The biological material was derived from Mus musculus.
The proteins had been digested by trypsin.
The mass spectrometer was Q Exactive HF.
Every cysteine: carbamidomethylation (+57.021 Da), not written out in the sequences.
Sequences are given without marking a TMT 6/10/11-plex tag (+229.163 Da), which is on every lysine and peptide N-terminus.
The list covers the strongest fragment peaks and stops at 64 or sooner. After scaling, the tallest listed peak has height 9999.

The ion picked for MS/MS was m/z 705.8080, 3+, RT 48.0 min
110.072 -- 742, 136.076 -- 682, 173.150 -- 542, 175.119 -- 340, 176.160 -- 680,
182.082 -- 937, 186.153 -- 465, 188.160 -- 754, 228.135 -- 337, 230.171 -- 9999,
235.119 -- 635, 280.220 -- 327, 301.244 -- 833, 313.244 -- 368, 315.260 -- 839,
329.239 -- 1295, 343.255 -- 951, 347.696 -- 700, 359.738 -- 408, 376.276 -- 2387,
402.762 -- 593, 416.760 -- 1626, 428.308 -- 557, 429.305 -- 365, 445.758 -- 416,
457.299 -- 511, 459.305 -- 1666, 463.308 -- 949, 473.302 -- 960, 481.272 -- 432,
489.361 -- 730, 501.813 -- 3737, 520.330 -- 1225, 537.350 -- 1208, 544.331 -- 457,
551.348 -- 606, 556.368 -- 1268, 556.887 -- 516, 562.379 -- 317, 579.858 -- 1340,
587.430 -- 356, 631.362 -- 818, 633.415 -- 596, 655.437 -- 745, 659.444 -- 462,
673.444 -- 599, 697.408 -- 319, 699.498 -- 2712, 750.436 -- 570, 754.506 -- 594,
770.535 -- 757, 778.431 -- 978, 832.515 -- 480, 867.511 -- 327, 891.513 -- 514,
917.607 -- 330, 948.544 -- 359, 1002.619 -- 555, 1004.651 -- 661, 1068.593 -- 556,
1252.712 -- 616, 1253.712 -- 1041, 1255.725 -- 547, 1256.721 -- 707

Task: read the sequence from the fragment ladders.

The precursor has m/z 705.8080 and charge 3+, which gives a neutral mass of 2114.402 Da.

In the y series, reading runs from the C-terminus and begins at water plus a proton (19.018):
y1 376.276: +357.258 = K(+229.16)
y2 489.361: +113.085 = L/I
y4 699.498: +210.137 = perhaps L/I + P (order unknown)
y5 770.535: +71.037 = A
y7 1004.651: +234.116 = perhaps A + Y, or F + S, or H + P (order unknown)
From: last y ion; to: whole peptide (MH+); difference: 1110.76 = an unread stretch

Take a proton (1.007) as the start and read the b series from the N-terminus:
b1 329.239: +328.232 = V with the terminal +229.16
b2 428.308: +99.069 = V
b3 556.368: +128.060 = Q
b4 655.437: +99.069 = V
b5 754.506: +99.069 = V

The complement of y 1004.651 lies 357.26 from b 754.506: K(+229.16)

Result: VVQVVK[234.116 Da]A[210.137 Da]LK, incomplete where a mass is shown. Any L could be I.

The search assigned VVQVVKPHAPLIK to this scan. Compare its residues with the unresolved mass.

234.116: PH, 234.112 by calculation
210.137: PL, 210.137 by calculation
Calculated mass 2114.391 Da; observed 2114.402 Da.

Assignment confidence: 0.99
Peaks accounted for:
376.276,y1
489.361,y2
699.498,y4
770.535,y5
1004.651,y7
329.239,b1
428.308,b2
556.368,b3
655.437,b4
754.506,b5
673.444,b8++
301.244,a1
110.072,H immonium
230.171,whole tag